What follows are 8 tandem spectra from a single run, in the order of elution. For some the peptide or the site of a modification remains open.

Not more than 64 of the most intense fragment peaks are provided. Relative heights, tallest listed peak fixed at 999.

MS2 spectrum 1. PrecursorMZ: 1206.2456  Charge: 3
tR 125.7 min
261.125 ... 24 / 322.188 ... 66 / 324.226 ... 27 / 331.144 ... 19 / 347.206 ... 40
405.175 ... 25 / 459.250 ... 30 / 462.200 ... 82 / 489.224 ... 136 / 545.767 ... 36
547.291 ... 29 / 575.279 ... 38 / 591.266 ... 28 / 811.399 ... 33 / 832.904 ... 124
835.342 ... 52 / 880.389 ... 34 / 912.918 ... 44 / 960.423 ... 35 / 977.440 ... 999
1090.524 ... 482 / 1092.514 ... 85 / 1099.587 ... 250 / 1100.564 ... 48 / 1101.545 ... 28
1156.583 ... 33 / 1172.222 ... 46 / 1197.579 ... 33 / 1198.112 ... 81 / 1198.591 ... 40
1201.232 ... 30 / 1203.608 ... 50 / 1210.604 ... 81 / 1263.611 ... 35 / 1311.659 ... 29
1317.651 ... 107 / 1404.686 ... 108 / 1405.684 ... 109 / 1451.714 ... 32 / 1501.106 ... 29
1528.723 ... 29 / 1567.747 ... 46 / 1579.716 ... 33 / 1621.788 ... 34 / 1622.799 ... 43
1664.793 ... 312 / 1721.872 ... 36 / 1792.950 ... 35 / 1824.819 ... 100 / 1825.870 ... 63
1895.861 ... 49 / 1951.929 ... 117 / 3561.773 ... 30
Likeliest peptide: AVGFTDEDFSKPIITVAC[+57.0215]PYSNILPC[+57.0215]NFHFR as its M+1 isotope
Confidence: 99%
PTMs: carbamidomethylation on C18 and carbamidomethylation on C26
Molecular formula: C165H243N41O47S2
Protein match: dihydroxy-acid dehydratase (NEMVEDRAFT_v1g239399, A7RMM9)
Position in protein: 16-46
Labelled peaks: 977.440 (y_7), 1090.524 (y_8), 1664.793 (y_13), 489.224 (y_7²⁺), 832.904 (y_13²⁺), 1951.929 (b_18), 1405.684 (y_11 isotope), 1404.686 (y_11), 1317.651 (y_10), 1824.819 (y_14), 462.200 (internal PYSN), 322.188 (y_2), 835.342 (b_8), 1203.608 (y_9), 1895.861 (y_15), 1567.747 (y_12), 912.918 (y_14²⁺), 1622.799 (b_15 isotope), 575.279 (internal PYSNI), 545.767 (y_8²⁺), 960.423 (y_7-NH3), 1263.611 (b_23²⁺), 880.389 (y_6), 1621.788 (b_15), 811.399 (b_15²⁺), 459.250 (y_3), 1311.659 (b_24-NH3²⁺), 324.226 (internal PII), 261.125 (internal PY), 331.144 (internal VAC[+57.0215])

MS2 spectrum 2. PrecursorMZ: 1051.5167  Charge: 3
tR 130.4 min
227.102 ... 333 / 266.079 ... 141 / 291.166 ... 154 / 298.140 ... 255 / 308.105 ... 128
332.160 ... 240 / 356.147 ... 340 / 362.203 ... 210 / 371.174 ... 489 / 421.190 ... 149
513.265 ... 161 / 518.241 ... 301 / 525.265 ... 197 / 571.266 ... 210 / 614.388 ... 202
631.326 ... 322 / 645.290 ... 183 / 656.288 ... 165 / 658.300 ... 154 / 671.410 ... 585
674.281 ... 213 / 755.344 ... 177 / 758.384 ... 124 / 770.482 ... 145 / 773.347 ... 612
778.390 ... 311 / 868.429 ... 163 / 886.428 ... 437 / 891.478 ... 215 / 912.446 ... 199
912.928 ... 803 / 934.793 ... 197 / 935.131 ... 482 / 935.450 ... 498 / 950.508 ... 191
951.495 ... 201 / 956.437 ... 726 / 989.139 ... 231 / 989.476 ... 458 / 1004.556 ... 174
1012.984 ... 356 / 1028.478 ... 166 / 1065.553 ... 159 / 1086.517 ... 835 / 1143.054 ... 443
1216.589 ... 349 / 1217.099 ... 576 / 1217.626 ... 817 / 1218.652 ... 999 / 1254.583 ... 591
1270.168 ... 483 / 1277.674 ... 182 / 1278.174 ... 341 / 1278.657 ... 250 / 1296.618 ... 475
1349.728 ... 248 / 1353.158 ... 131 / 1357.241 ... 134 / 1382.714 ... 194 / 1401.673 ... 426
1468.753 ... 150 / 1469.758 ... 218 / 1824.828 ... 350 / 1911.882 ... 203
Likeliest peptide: VSYPLC[+57.0215]FIFISPQGC[+57.0215]KPELQMMYAGSK as its M+1 isotope
Confidence: 90%
PTMs: carbamidomethylation on C6 and carbamidomethylation on C15
Molecular formula: C143H219N33O39S4
Protein match: ADF-H domain-containing protein (NEMVEDRAFT_v1g174161, A7STG9)
Position in protein: 82-108
Labelled peaks: 1086.517 (y_19²⁺), 912.928 (y_16²⁺), 956.437 (y_17²⁺), 1254.583 (y_11), 1217.099 (y_21²⁺ isotope), 371.174 (internal PLC[+57.0215]), 1296.618 (y_22²⁺), 989.476 (b_17-NH3²⁺), 1143.054 (y_20²⁺), 1401.673 (y_24²⁺), 1012.984 (y_18²⁺), 1824.828 (y_16), 1216.589 (y_21²⁺), 631.326 (internal PLC[+57.0215]FI), 778.390 (internal PLC[+57.0215]FIF), 518.241 (internal PLC[+57.0215]F), 332.160 (b_3-H2O), 989.139 (y_25³⁺), 362.203 (y_4), 571.266 (internal PQGC[+57.0215]K), 1911.882 (y_17), 525.265 (y_5), 1028.478 (y_9), 291.166 (y_3), 421.190 (internal LC[+57.0215]F), 1353.158 (y_23²⁺)

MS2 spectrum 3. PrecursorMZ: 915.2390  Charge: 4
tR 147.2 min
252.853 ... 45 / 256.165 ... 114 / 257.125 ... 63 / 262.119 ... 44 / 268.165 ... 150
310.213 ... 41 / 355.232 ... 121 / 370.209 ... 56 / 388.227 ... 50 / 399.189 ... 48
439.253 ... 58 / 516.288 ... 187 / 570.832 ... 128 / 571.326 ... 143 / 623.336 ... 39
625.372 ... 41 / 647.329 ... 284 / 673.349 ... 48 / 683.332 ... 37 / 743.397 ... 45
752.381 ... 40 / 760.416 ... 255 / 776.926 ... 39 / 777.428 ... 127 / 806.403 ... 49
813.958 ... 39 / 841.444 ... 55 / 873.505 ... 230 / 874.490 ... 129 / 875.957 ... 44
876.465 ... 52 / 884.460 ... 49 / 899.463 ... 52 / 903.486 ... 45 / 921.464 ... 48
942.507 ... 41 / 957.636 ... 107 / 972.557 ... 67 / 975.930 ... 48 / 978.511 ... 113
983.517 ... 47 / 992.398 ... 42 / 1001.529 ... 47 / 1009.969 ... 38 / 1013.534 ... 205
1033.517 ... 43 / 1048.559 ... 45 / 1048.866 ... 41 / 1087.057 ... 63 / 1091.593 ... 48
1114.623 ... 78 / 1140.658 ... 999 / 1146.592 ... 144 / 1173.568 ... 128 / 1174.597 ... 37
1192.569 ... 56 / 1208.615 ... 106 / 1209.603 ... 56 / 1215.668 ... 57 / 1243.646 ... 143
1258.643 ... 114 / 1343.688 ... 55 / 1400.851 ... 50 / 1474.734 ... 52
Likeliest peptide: NKETSLKEALEPLVEC[+57.0215]IAFNEVPAVLLMQNVR as its M+3 isotope
Confidence: 95%
PTMs: carbamidomethylation on C16
Molecular formula: C161H268N42O50S2
Protein match: BTB domain-containing protein (NEMVEDRAFT_v1g241477, A7RY38)
Position in protein: 261-292
Labelled peaks: 1140.658 (y_10), 647.329 (y_5), 760.416 (y_6), 873.505 (y_7), 1013.534 (b_18²⁺), 516.288 (y_4), 268.165 (internal VPA), 1243.646 (b_11), 570.832 (y_10²⁺), 777.428 (b_14²⁺ isotope), 978.511 (y_17-H2O²⁺), 1208.615 (b_21²⁺), 1114.623 (b_10), 972.557 (y_8), 1087.057 (b_19²⁺), 439.253 (internal EPLV), 841.444 (b_15²⁺), 388.227 (y_3), 921.464 (b_16²⁺), 673.349 (b_6), 983.517 (b_9-H2O), 1001.529 (b_9), 743.397 (y_6-NH3), 262.119 (internal FN), 310.213 (internal PLV), 625.372 (internal PAVLLM), 776.926 (b_14²⁺)

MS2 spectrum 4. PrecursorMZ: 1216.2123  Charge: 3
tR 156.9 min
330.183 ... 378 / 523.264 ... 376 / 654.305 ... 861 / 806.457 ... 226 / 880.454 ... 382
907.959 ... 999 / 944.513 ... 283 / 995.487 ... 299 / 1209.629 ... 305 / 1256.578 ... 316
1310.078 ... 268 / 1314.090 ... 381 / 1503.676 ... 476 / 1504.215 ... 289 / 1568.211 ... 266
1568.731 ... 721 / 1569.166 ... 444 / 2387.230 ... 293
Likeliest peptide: ISFYMTNYGEEATHFGSAAALEMEDLIMGQYR as its M+1 isotope
Confidence: 45%
Other possibilities: ISFYMTN[+0.9840]YGEEATHFGSAAALEMEDLIMGQYR (15%)
Labelled peaks (top candidate): 654.305 (y_5), 1568.731 (y_13), 880.454 (y_7), 330.183 (b_3-H2O), 523.264 (y_4), 995.487 (y_8), 1568.211 (y_28²⁺)

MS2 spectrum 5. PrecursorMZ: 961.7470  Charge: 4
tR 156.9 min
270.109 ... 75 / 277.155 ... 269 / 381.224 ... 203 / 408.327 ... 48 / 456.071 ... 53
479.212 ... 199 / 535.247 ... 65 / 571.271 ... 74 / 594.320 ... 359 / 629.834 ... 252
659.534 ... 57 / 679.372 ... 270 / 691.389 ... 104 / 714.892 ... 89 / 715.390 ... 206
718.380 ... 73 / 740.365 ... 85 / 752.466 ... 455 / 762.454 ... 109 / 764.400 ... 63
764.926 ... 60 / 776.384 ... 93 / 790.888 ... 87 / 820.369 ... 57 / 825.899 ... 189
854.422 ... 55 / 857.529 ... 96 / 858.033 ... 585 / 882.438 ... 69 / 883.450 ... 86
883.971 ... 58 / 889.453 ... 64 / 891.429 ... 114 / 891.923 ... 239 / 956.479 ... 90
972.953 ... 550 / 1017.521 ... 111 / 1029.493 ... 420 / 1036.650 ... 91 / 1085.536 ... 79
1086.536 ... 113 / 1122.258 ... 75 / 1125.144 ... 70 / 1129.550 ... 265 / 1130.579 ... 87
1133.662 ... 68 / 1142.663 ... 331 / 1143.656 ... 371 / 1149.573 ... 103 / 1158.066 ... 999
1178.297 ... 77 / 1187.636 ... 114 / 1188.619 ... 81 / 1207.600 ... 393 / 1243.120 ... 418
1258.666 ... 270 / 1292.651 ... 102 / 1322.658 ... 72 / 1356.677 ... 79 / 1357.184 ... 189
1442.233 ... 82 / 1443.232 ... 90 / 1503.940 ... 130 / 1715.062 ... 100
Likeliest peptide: YLSDPTVLAGLGAVAVGSLLYMATRPSESAC[+57.0215]PVNPHK as its M+2 isotope
Confidence: 99%
PTMs: carbamidomethylation on C31
Molecular formula: C170H273N45O52S2
Protein match: Long-chain-fatty-acid--CoA ligase (NEMVEDRAFT_v1g239941, A7RQC0)
Position in protein: 12-48
Labelled peaks: 1158.066 (y_21²⁺), 972.953 (y_17²⁺), 1029.493 (y_18²⁺), 1243.120 (y_23²⁺), 1207.600 (y_22²⁺), 1258.666 (b_13), 277.155 (b_2), 1129.550 (y_20²⁺), 891.923 (y_16²⁺ isotope), 381.224 (y_3), 479.212 (b_4), 1357.184 (y_26²⁺ isotope), 825.899 (y_15²⁺), 1187.636 (b_12), 891.429 (y_16²⁺), 1017.521 (b_10), 691.389 (y_6), 1292.651 (y_24²⁺), 776.384 (b_7), 1356.677 (y_26²⁺), 889.453 (b_8)

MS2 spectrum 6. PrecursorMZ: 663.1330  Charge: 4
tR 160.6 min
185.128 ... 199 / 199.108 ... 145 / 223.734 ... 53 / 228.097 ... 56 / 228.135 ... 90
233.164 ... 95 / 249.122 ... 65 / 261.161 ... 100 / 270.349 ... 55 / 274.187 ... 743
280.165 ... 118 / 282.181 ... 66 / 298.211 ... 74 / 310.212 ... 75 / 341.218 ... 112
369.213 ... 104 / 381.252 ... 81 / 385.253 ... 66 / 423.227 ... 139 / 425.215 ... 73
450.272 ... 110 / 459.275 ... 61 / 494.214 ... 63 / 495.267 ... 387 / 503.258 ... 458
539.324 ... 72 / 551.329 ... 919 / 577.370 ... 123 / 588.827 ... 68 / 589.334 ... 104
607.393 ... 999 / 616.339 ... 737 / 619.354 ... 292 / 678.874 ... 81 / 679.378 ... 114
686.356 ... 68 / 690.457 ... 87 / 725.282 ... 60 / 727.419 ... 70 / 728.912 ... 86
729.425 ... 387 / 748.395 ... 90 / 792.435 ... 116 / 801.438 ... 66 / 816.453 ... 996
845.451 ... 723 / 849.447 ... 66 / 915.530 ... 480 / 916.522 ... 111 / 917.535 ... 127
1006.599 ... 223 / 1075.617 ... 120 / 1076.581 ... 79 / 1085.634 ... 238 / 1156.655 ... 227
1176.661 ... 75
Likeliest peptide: IPVPGILGTSASTPTVAGIVSLLNDVR as its M+2 isotope
Confidence: 99%
PTMs: none
Molecular formula: C118H203N31O37
Protein match: Tripeptidyl-peptidase 1 (NEMVEDRAFT_v1g242624, A7S3J9)
Position in protein: 484-510
Labelled peaks: 816.453 (y_7), 274.187 (y_2), 616.339 (y_5), 915.530 (y_8), 503.258 (y_4), 729.425 (y_6), 1085.634 (y_10), 1156.655 (y_11), 1006.599 (b_11), 199.108 (internal TP), 917.535 (b_10-H2O), 577.370 (b_6), 1075.617 (b_12-H2O), 341.218 (internal LLN), 369.213 (internal PTVA), 228.135 (internal LN), 690.457 (b_7), 381.252 (internal PGIL), 1176.661 (b_13-H2O), 310.212 (b_3), 727.419 (y_14²⁺)

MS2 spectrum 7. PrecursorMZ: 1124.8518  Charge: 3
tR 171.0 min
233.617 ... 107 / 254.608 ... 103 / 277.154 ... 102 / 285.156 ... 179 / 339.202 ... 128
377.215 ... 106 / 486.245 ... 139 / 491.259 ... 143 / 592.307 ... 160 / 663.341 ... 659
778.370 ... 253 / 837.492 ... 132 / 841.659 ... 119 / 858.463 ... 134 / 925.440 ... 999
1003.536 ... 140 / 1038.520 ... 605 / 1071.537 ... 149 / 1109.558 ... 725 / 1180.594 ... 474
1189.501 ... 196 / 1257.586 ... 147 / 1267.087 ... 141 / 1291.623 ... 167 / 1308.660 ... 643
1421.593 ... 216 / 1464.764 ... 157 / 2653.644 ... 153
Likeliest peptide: QC[+57.0215]AIDC[+57.0215]LNDVSSWLDEGVQAAIFDATNTTR as its M+2 isotope
Confidence: 90%
PTMs: carbamidomethylation on C2 and carbamidomethylation on C6
Molecular formula: C141H220N40O52S2
Protein match: 6-phosphofructo-2-kinase domain-containing protein (NEMVEDRAFT_v1g172607, A7SNT5)
Position in protein: 139-168
Labelled peaks: 925.440 (y_8), 1109.558 (y_10), 663.341 (y_6), 1308.660 (y_12), 1038.520 (y_9), 1180.594 (y_11), 778.370 (y_7), 1189.501 (b_10), 285.156 (internal GVQ), 1291.623 (y_12-NH3), 592.307 (y_5), 1464.764 (y_14), 491.259 (y_4), 377.215 (y_3)

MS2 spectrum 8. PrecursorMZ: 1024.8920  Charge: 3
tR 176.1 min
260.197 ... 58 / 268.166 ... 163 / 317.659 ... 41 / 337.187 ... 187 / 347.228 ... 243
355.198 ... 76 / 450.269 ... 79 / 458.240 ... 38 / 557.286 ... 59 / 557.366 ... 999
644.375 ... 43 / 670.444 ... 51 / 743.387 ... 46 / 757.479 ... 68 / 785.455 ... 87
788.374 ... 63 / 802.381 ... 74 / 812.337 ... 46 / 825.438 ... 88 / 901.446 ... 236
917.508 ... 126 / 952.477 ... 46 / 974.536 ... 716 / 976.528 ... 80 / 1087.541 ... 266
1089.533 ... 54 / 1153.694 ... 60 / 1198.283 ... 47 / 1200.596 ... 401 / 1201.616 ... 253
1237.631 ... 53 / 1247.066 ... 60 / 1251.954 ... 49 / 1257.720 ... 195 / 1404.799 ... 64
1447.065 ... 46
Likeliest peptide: IALC[+57.0215]ESQVWLPVASLFGLLGC[+57.0215]SIPISLK as its M+1 isotope
Confidence: 99%
PTMs: carbamidomethylation on C4 and carbamidomethylation on C21
Molecular formula: C142H231N33O38S2
Protein match: Nuclear pore complex protein Nup205 (NEMVEDRAFT_v1g137206, A7SXW2)
Position in protein: 600-627
Labelled peaks: 557.366 (y_5), 974.536 (y_9), 1200.596 (b_10), 1087.541 (b_9), 347.228 (y_3), 901.446 (b_8), 1257.720 (y_12), 268.166 (internal PVA), 917.508 (y_8), 355.198 (internal PVAS), 802.381 (b_7), 757.479 (y_7), 1404.799 (y_13), 260.197 (y_2), 670.444 (y_6), 458.240 (b_4)

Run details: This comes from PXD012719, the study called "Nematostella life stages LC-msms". Biological source: Nematostella vectensis. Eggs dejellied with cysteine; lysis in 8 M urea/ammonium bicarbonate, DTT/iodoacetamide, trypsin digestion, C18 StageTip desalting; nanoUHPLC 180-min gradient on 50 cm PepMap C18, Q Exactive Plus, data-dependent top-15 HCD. Proteins were digested with trypsin. Precursors were fragmented using HCD.